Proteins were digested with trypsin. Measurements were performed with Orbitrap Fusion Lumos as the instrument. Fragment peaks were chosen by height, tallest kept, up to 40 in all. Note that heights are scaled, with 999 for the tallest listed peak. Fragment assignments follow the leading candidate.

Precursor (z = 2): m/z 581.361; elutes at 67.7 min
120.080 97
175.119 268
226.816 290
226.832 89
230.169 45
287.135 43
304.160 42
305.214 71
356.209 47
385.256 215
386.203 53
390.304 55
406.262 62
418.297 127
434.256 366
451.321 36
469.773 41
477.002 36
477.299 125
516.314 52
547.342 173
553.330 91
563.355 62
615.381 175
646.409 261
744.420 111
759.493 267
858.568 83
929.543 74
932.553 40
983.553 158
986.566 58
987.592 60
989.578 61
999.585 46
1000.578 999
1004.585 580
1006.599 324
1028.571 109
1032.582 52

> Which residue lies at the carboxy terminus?
R = arginine.

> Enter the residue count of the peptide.
7 residues.

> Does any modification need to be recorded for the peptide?
Yes, a TMTpro tag on the N-terminus.

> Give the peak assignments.
y1 175.12
y2 304.16
y4 516.31
y5 615.38
y6 744.42
b1 418.30
b2 547.34
b3 646.41
b4 759.49
b5 858.57
y2-NH3 287.14
y3-NH3 386.20
a1 390.30
tag ion 305.21

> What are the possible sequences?
(tmtpro)-IEVLVER
Reliability: very strong
Competing matches: n/a